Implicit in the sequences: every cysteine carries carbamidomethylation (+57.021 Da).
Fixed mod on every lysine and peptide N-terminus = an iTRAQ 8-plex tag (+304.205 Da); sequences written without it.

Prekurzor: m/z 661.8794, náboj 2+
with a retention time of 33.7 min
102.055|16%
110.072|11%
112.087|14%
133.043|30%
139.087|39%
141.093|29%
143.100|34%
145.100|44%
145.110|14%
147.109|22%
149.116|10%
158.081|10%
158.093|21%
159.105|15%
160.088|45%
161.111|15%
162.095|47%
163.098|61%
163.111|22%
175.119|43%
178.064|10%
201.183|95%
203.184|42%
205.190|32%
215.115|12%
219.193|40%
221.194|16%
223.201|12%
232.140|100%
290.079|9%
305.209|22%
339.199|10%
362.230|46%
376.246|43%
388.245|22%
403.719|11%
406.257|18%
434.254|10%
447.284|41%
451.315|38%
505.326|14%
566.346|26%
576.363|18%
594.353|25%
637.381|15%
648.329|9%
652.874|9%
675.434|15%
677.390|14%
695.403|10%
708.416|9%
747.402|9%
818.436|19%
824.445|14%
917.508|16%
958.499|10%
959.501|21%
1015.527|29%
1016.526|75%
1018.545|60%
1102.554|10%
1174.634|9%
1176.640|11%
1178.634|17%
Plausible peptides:
#1 TVAVITSDGR (confidence 0.99)
Molecular formula: C49[13C]7H99N16[15N]O19 | Error: -5.0 ppm | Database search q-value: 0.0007 | From protein: U6 snRNA-associated Sm-like protein LSm8 (LSM8, O95777) | Position in protein: 12-21 | Stretches of unproven order: I5-D8
Annotated peaks:
| m/z | ion |
|---|---|
| 112.09 | immonium R-NH3 |
| 158.09 | y1-NH3 |
| 175.12 | y1 |
| 215.12 | y2-NH3 |
| 232.14 | y2 |
| 406.26 | b1 |
| 505.33 | b2 |
| 576.36 | b3 |
| 648.33 | y6 |
| 652.87 | precursor-H2O 2+ |
| 675.43 | b4 |
| 747.40 | y7 |
| 818.44 | y8 |
| 917.51 | y9 |

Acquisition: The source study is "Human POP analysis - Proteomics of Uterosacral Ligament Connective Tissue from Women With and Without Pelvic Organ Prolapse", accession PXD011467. The biological source of the sample is Homo sapiens. Recorded for this sample: material: uterosacral ligament connective tissue. The protein sample was treated with trypsin for digestion. The mass spectrometer was Q Exactive.